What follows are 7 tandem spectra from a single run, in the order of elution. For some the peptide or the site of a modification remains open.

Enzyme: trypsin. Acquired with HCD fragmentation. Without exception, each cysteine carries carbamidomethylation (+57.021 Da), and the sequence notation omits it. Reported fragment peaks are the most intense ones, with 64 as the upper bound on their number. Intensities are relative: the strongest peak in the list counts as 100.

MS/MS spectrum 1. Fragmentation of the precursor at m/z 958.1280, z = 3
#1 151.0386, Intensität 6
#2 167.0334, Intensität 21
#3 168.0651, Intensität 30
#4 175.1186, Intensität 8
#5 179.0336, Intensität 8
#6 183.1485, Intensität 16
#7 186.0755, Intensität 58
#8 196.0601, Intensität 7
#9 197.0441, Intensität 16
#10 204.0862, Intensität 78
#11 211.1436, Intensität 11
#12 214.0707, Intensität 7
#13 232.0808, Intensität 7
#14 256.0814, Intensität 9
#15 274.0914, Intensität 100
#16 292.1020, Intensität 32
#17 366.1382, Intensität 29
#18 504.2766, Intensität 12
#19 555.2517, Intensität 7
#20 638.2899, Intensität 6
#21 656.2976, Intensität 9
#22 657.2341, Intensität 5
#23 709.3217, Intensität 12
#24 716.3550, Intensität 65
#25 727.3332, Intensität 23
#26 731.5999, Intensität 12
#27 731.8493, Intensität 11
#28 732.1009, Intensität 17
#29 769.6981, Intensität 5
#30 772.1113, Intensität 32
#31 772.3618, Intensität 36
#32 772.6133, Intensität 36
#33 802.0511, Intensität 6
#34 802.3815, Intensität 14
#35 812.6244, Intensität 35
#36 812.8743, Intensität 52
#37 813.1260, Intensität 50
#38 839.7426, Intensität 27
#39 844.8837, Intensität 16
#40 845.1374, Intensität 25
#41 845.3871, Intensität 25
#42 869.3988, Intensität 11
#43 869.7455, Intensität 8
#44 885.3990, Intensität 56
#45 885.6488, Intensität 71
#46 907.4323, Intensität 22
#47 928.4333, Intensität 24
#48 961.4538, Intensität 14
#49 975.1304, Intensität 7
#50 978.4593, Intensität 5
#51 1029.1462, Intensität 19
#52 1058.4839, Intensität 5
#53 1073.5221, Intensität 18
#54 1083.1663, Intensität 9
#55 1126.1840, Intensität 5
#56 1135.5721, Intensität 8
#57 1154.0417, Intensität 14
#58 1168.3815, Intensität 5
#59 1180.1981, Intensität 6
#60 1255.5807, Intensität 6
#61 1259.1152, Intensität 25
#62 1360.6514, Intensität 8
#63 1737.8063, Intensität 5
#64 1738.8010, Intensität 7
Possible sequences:
1) ATGSTHTAPPITPTTSGTSQAHSSFSTNK: 60%
2) other: 40%
Peak assignments:
| m/z | ion |
|---|---|
| 555.2517 | b6 |
| 638.2899 | b7-H2O |
| 656.2976 | b7 |
| 709.3217 | b8-H2O |
| 727.3332 | b8 |
| 869.3988 | y17(2+) |
| 907.4323 | y8 |
| 978.4593 | y9 |
| 1073.5221 | y21(2+) |
| 1135.5721 | b12 |
| 1737.8063 | y17 |
| 1738.8010 | y17 13C |

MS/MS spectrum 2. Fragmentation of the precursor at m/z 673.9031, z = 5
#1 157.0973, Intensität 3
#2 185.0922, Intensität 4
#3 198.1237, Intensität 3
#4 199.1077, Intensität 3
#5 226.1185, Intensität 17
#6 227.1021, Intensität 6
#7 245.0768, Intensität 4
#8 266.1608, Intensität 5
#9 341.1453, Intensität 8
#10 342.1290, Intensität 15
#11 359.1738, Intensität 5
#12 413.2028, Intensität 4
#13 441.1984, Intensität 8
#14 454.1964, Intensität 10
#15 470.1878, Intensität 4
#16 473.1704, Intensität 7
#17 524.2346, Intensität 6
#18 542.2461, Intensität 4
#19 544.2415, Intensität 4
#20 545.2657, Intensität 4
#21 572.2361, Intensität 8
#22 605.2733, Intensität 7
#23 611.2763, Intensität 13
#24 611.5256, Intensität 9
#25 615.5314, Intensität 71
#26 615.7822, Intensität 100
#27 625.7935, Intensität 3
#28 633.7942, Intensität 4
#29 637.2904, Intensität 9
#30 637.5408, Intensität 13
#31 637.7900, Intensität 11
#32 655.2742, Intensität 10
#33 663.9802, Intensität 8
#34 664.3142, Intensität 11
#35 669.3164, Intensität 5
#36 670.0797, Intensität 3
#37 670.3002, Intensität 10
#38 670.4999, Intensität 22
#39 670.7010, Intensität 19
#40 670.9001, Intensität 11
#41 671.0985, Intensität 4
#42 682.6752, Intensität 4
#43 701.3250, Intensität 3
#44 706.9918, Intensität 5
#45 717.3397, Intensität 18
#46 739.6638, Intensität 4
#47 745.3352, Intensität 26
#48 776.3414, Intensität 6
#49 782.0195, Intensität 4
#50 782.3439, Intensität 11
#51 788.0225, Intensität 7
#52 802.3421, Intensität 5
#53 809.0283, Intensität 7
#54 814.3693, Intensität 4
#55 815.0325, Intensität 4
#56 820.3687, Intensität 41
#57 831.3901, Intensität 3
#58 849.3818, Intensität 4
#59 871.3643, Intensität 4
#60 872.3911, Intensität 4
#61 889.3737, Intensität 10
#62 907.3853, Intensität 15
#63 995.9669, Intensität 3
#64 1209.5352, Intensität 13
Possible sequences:
1) MPEDVTFSPQDETQTANHKPEEHPEENTK: 90%
Peak assignments:
| m/z | ion |
|---|---|
| 341.1453 | int PQD |
| 342.1290 | int PED |
| 359.1738 | y6(2+) |
| 441.1984 | int PEDV |
| 470.1878 | int PQDE |
| 473.1704 | b4 |
| 542.2461 | int PEDVT |
| 544.2415 | a5 |
| 572.2361 | b5 |
| 605.2733 | y10(2+) |
| 655.2742 | b6-H2O |
| 663.9802 | y17(3+) |
| 664.3142 | y17(3+) 13C |
| 669.3164 | y11(2+) |
| 670.3002 | precursor-H2O(5+) |
| 670.4999 | precursor-NH3(5+) |
| 670.7010 | precursor-NH3(5+) 13C |
| 670.9001 | precursor-NH3(5+) 13C2 |
| 671.0985 | precursor-NH3(5+) 13C3 |
| 706.9918 | y18(3+) |
| 717.3397 | y6 |
| 745.3352 | y19(3+) |
| 788.0225 | y20(3+) |
| 802.3421 | b7-H2O |
| 849.3818 | y22(3+) |
| 872.3911 | y15-NH3(2+) |
| 889.3737 | b8-H2O |
| 907.3853 | b8 |
| 1209.5352 | y10 |

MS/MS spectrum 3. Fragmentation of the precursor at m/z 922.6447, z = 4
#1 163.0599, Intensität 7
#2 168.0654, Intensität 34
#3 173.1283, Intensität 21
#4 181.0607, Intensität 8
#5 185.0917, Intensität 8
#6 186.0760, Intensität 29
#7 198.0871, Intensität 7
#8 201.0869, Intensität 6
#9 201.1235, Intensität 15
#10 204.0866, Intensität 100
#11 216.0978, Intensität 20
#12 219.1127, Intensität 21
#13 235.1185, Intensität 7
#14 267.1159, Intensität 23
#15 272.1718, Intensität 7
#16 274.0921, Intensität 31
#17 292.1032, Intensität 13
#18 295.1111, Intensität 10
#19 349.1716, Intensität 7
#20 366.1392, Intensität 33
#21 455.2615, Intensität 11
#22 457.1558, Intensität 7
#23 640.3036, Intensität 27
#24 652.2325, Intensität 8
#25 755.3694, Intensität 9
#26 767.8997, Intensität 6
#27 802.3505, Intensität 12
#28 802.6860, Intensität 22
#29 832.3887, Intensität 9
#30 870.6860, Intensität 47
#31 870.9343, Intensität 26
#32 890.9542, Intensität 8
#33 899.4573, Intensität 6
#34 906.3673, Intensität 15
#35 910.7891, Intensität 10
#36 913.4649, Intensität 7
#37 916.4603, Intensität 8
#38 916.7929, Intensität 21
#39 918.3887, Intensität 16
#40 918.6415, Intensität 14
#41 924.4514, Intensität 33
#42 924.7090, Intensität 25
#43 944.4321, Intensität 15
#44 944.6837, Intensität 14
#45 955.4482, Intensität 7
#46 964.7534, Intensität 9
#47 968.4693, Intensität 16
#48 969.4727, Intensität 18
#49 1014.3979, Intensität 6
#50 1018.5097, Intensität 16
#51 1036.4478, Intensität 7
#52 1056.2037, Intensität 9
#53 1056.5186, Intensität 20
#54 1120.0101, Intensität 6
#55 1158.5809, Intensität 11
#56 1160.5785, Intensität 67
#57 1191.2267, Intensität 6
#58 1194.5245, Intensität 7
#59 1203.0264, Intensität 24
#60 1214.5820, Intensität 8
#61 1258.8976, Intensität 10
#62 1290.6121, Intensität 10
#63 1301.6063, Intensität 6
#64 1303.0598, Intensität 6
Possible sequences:
1) YMGTESQGSAAAEPEDDSFHWTPHTSVEPGHSDK: 60%
2) other: 40%
Peak assignments:
| m/z | ion |
|---|---|
| 267.1159 | a2 |
| 295.1111 | b2 |
| 349.1716 | y3 |
| 640.3036 | y6 |
| 802.3505 | y21(3+) |
| 802.6860 | y21(3+) 13C |
| 918.3887 | precursor-NH3(4+) |
| 918.6415 | precursor-NH3(4+) 13C |
| 955.4482 | y9 |
| 1203.0264 | y21(2+) |
| 1290.6121 | y12 |
| 1303.0598 | y23(2+) |

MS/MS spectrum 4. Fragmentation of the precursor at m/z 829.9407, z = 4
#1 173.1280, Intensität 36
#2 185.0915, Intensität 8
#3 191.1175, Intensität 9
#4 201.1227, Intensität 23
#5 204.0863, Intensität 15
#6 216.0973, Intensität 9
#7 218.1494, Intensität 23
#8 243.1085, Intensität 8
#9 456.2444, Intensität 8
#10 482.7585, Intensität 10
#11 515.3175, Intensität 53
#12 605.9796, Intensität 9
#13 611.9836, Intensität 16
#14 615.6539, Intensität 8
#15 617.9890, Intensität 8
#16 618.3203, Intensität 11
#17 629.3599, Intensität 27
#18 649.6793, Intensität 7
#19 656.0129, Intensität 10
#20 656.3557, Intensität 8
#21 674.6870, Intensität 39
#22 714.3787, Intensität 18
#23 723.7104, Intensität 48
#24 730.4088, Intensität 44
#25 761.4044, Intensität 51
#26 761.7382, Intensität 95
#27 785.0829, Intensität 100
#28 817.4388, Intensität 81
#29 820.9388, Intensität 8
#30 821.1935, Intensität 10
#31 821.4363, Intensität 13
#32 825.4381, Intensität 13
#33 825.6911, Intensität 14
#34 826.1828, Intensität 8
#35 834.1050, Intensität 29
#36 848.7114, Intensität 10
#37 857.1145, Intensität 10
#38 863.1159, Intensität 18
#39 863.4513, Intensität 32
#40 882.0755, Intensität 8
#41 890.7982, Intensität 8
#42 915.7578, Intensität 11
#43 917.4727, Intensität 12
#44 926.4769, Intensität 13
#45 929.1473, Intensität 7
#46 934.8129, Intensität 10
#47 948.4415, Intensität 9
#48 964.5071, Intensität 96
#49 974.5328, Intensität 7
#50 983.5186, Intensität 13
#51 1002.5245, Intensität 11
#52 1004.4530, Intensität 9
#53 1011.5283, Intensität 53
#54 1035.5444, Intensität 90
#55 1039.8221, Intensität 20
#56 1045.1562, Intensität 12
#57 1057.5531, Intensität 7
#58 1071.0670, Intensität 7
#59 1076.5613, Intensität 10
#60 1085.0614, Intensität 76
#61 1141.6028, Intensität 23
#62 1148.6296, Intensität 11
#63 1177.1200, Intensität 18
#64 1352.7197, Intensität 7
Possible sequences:
1) KTGQKQLHYVGHSQGTTIGFIAFSTNPSLAK: 90%
Peak assignments:
| m/z | ion |
|---|---|
| 185.0915 | int PS |
| 201.1227 | y2-NH3 |
| 216.0973 | int SQ |
| 218.1494 | y2 |
| 482.7585 | y9(2+) |
| 515.3175 | y5 |
| 617.9890 | b17(3+) |
| 618.3203 | b17(3+) 13C |
| 629.3599 | y6 |
| 674.6870 | b19(3+) |
| 723.7104 | b20(3+) |
| 730.4088 | y7 |
| 761.4044 | b21(3+) |
| 761.7382 | b21(3+) 13C |
| 785.0829 | b22(3+) |
| 817.4388 | y8 |
| 834.1050 | b23(3+) |
| 863.1159 | b24(3+) |
| 863.4513 | b24(3+) 13C |
| 917.4727 | b17-H2O(2+) |
| 926.4769 | b17(2+) |
| 934.8129 | b26(3+) |
| 964.5071 | y9 |
| 1002.5245 | b19-H2O(2+) |
| 1011.5283 | b19(2+) |
| 1035.5444 | y10 |
| 1057.5531 | b30(3+) |
| 1085.0614 | b20(2+) |
| 1141.6028 | b21(2+) |
| 1148.6296 | y11 |
| 1177.1200 | b22(2+) |
| 1352.7197 | y13 |

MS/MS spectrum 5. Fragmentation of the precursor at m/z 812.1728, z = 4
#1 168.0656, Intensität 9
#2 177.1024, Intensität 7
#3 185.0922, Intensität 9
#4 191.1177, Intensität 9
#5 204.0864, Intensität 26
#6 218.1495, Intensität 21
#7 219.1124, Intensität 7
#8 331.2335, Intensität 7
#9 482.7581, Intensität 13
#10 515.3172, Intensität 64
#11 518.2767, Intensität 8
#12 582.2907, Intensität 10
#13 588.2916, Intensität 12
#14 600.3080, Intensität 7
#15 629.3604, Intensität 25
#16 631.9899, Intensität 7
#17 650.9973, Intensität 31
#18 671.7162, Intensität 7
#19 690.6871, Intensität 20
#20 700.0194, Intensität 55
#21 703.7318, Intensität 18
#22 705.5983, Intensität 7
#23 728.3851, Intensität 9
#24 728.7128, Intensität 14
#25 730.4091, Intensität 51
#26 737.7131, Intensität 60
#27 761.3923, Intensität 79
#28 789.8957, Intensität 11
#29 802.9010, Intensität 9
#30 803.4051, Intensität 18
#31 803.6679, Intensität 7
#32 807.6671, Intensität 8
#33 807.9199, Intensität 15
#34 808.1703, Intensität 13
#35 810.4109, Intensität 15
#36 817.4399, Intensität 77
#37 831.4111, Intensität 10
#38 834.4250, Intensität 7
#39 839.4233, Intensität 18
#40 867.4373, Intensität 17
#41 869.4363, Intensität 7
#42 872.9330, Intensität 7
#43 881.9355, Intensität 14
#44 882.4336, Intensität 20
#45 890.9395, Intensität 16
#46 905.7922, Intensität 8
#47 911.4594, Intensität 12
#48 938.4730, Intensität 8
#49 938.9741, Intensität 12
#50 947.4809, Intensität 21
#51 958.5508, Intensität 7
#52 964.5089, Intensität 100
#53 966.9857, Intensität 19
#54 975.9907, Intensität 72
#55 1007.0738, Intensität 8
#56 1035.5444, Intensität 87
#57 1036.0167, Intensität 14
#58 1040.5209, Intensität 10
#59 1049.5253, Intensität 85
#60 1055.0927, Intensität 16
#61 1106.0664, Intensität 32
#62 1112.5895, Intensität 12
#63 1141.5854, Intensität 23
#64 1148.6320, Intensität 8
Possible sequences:
1) QSLTPVPSGPGPSLPEPHGVYLRM[Oxidation]FPGEVAL: 60%
2) other: 40%
Peak assignments:
| m/z | ion |
|---|---|
| 518.2767 | y9(2+) |
| 761.3923 | y21(3+) |
| 802.9010 | y14(2+) |
| 807.6671 | precursor-H2O(4+) |
| 807.9199 | precursor-NH3(4+) |
| 808.1703 | precursor-NH3(4+) 13C |
| 947.4809 | b10-NH3 |
| 964.5089 | b10 |
| 1035.5444 | y9 |
| 1040.5209 | b21-H2O(2+) |
| 1049.5253 | b21(2+) |
| 1106.0664 | b22(2+) |
| 1141.5854 | y21(2+) |
| 1148.6320 | y10 |

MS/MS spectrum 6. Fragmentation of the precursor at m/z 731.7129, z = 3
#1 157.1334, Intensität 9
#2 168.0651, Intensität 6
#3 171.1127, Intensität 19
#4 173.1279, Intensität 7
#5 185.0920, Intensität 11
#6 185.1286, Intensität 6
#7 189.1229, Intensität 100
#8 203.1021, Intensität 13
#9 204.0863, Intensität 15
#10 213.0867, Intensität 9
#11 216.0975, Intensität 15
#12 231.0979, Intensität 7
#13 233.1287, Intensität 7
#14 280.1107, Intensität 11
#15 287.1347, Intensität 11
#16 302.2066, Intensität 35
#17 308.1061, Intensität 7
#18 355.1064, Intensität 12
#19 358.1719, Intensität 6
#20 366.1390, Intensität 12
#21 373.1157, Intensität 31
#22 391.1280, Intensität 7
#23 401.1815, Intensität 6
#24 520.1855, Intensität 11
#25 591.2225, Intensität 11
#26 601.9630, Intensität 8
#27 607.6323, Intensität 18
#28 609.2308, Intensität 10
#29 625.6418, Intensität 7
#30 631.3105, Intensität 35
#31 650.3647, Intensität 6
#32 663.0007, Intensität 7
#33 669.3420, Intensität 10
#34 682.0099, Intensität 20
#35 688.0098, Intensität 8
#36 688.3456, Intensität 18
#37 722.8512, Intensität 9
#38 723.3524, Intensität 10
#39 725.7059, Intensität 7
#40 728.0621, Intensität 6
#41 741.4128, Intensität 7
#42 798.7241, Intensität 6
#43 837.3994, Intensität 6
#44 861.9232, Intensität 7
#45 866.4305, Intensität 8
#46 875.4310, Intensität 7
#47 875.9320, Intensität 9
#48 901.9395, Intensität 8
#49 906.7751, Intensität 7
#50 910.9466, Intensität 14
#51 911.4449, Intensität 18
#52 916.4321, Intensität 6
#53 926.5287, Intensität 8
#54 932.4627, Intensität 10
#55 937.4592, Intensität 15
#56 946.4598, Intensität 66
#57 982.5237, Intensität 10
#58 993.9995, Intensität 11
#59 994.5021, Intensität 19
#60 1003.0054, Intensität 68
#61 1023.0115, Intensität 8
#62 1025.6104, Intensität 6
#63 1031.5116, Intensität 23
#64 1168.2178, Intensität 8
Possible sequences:
1) ETCFAEEGKKLVAASQAALGL: 90%
Peak assignments:
| m/z | ion |
|---|---|
| 157.1334 | int AL-CO |
| 171.1127 | y2-H2O |
| 185.1286 | int AL |
| 189.1229 | y2 |
| 203.1021 | a2 |
| 213.0867 | b2-H2O |
| 216.0975 | int SQ |
| 231.0979 | b2 |
| 280.1107 | int CF-CO |
| 287.1347 | int ASQ |
| 302.2066 | y3 |
| 308.1061 | int CF |
| 358.1719 | int AASQ |
| 373.1157 | b3-H2O |
| 391.1280 | b3 |
| 520.1855 | b4-H2O |
| 591.2225 | b5-H2O |
| 609.2308 | b5 |
| 723.3524 | b13-H2O(2+) |
| 725.7059 | precursor-H2O(3+) |
| 866.4305 | b16-H2O(2+) |
| 875.4310 | b16(2+) |
| 875.9320 | b16(2+) 13C |
| 901.9395 | b17-H2O(2+) |
| 910.9466 | b17(2+) |
| 911.4449 | b17(2+) 13C |
| 937.4592 | b18-H2O(2+) |
| 946.4598 | b18(2+) |
| 993.9995 | b19-H2O(2+) |
| 994.5021 | b19-NH3(2+) |
| 1003.0054 | b19(2+) |
| 1023.0115 | b20-NH3(2+) |
| 1031.5116 | b20(2+) |

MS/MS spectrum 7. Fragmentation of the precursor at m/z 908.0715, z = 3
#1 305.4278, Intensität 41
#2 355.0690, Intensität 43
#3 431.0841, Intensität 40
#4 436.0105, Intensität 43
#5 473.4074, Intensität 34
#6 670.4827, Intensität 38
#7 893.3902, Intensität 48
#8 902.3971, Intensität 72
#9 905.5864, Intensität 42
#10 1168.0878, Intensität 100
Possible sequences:
1) SGQRNVMEVFREEEEDSFSGDFK: 60%
2) other: 40%
Peak assignments:
| m/z | ion |
|---|---|
| 902.3971 | b8 |